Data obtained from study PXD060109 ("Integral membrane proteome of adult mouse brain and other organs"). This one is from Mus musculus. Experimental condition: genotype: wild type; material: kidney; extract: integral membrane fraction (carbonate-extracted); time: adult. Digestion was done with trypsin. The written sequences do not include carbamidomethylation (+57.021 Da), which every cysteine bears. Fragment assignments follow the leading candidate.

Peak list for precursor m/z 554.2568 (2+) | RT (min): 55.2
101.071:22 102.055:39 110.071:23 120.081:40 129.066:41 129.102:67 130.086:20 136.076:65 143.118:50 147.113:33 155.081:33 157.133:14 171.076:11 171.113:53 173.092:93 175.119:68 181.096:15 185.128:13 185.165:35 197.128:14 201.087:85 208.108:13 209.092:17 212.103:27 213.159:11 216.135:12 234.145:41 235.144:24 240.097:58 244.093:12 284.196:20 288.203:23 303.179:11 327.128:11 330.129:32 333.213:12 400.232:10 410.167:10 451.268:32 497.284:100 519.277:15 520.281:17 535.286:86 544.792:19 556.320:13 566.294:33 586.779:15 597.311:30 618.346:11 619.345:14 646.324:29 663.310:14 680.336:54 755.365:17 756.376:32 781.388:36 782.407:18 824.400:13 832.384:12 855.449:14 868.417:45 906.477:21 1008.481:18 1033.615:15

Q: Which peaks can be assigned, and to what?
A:
m/z 101.071: immonium Q
m/z 136.076: immonium Y
m/z 175.119: y1
m/z 212.103: a2
m/z 240.097: b2
m/z 288.203: y2
m/z 327.128: b3
m/z 410.167: b4-H2O
m/z 451.268: y3
m/z 566.294: y4
m/z 663.310: y5-NH3
m/z 680.336: y5
m/z 781.388: y6
m/z 868.417: y7

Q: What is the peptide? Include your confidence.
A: [Gln->pyro-Glu]-QQSTNDYIR
Match probability: 99%

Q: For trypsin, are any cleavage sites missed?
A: The peptide contains none.

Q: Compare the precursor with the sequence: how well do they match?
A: The computed m/z is 554.2569; the error is therefore -0.2 ppm.

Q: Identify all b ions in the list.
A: b2 and b3.

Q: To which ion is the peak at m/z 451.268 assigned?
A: The ion observed at m/z 451.268 is y3. It represents the last 3 residues (YIR), charge 1+.